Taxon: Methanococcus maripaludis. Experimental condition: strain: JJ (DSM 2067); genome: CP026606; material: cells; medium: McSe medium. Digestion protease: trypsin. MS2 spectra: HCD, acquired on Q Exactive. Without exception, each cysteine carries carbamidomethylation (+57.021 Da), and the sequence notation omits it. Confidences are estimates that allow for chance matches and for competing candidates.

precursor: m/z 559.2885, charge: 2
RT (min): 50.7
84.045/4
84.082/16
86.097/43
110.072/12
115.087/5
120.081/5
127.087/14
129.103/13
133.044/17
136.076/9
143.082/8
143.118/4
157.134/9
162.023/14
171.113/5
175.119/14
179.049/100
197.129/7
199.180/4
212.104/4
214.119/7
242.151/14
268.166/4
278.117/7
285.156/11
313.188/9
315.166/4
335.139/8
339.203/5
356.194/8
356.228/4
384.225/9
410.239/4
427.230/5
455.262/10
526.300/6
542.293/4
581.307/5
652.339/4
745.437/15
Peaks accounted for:
y(1) +C 179.049
y(2) +V 278.117
y(3) +G 335.139
b(2) +AA 143.082
b(3) +V 242.151
b(4) +A 313.188
b(5) +A 384.225
b(6) +A 455.262
b(7) +A 526.300
b(9)-H2O 652.339
a(2) 115.087
a(5) 356.228
internal AV-CO 143.118
internal AV 171.113
internal AAA 214.119
internal AAAA 285.156
internal SGIG 315.166
L/I immonium 86.097
C(cam) immonium 133.044
Candidate: AAVAAAASGIGVC
Chance of being right: 99%
Other candidates: none found
Chemical formula: C46H80N14O16S; Backbone bonds with an ion: 9 of 12; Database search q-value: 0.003; Precursor neutral mass: 1116.562 Da